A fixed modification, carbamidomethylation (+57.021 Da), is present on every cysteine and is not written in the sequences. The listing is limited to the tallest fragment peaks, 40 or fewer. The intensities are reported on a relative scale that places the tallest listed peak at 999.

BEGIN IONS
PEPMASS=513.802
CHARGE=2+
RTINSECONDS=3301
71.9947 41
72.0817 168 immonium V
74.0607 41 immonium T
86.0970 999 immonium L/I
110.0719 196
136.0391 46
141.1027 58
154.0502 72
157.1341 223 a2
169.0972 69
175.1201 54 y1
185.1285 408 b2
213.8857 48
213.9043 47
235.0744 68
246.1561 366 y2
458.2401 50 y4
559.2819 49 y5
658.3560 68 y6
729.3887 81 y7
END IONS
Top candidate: LALAVTPDAR
P(correct): 0.99
Next best: none in contention
Mods: none | Elemental formula: C45H79N13O14 | Monoisotopic mass: 1025.5869 Da | Matched intensity: 80% | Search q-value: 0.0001 | Residues the ladder does not order: L1-A2, P7-D8

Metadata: The sample was prepared from Microbacterium sp. LEw-1055. The sample: strain: Viu22. The proteins were cleaved with trypsin. The mass spectrometer used for acquisition was Q Exactive HF.